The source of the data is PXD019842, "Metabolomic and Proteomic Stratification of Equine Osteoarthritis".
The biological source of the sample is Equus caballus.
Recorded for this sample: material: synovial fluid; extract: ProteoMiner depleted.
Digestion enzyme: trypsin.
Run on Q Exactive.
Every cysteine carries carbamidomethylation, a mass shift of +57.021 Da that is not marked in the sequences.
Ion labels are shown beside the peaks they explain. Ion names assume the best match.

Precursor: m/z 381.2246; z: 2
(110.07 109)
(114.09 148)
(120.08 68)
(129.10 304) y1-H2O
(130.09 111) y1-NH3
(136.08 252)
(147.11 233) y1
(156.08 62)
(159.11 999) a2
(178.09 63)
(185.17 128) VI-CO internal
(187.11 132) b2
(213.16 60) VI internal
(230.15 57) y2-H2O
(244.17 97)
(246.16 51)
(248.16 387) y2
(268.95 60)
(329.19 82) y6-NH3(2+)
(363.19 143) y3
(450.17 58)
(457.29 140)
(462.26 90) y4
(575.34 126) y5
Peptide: SVIVDTK
Confidence: near certain
Bond coverage: 5 of 6
From protein: Prolow-density lipoprotein receptor-related protein 1 (LRP1, F6PMY4)
Residues: 3198-3204
Residues whose order the peaks leave open: S1-V2